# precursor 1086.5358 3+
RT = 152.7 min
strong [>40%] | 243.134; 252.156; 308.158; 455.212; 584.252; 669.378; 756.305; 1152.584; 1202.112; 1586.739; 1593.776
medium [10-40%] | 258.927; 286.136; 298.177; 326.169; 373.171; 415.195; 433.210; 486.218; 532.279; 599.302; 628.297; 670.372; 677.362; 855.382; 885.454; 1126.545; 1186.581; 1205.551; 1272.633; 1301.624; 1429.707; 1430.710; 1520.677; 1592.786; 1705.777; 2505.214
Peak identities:
669.378,y5
885.454,y7
1186.581,y10
1301.624,y11
1429.707,y12
1592.786,y13
1152.584,y20++
1202.112,y21++
326.169,b3
455.212,b4
584.252,b5
756.305,b7
855.382,b8
308.158,b3-H2O
298.177,a3
243.134,LE internal
373.171,KDE internal
486.218,PTTAD internal
599.302,PTTADI internal
1430.710,y12 iso1
Ranking: {"[Gln->pyro-Glu]-QTLEEDGVVPTTADIIYKDETASEPHFLR": "90%"}
Mass error: +2.5 ppm | Matched intensity: 61% | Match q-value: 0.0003 | Protein: 3-hydroxy-3-methylglutaryl-coenzyme A reductase 2 (HMG2, P12684) | Protein positions: 371-399 | Residues the ladder does not order: Q1-L3, D6-G7, P10-I16, E20-A22, S23-E24, P25-R29

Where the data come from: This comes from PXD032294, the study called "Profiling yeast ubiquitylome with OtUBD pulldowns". Species of origin: Saccharomyces cerevisiae. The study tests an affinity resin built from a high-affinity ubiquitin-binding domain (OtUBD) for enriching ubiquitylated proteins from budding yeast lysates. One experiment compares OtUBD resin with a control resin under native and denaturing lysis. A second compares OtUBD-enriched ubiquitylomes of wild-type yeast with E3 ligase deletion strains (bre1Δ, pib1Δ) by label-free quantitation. Sample details: material: whole cell lysate, affinity pulldown eluate; medium: YPD; time: mid-exponential phase. Peptides were generated by digestion with trypsin. Run on Q Exactive.